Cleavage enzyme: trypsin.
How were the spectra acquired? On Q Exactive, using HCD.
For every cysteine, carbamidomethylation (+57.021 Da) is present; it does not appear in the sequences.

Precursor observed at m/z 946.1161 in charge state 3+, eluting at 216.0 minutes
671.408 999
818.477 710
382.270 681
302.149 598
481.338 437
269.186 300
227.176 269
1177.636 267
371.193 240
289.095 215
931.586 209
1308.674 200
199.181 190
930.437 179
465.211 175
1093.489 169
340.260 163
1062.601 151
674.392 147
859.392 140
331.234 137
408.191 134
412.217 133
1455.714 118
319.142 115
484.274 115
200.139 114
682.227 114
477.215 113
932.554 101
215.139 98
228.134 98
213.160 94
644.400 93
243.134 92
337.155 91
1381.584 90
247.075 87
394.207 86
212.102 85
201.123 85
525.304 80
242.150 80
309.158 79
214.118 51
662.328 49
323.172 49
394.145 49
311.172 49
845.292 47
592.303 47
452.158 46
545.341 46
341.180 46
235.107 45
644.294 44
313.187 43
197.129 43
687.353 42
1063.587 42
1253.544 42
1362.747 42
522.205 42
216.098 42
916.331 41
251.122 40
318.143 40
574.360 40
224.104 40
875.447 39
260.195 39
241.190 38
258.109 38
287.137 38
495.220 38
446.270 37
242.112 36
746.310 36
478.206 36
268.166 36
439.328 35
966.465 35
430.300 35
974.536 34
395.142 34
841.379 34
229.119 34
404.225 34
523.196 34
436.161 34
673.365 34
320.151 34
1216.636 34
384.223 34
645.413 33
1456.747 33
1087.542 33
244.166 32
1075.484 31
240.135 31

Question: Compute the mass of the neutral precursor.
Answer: First m/z − 1.00728, then × 3: 2835.326 Da.

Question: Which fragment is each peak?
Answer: 260.195 [y2], 331.234 [y3], 430.300 [y4], 574.360 [y6], 671.408 [y7], 818.477 [y8], 1062.601 [y10], 1177.636 [y11], 1308.674 [y12], 1455.714 [y13], 243.134 [b2], 371.193 [b3], 484.274 [b4], 859.392 [b8], 930.437 [b9], 1093.489 [b10], 1253.544 [b11], 1381.584 [b12], 841.379 [b8-H2O], 1075.484 [b10-H2O], 215.139 [a2], 216.098 [internal SGA], 224.104 [internal PGS-H2O], 242.112 [internal PGS], 287.137 [internal SGAA], 302.149 [internal FPG], 341.180 [internal PGSV], 394.145 [internal FMD], 412.217 [internal PGSVA], 452.158 [internal YCQ], 522.205 [internal QFMD], 523.196 [internal AYCQ], 525.304 [internal PGSVAL]

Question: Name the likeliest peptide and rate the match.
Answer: IEQLCSGAAYCQFMDMLFPGSVALK
Confidence in the match: firm
Not ruled out: none close

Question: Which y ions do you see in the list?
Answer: y2, y3, y4, y6, y7, y8, y10, y11, y12 and y13.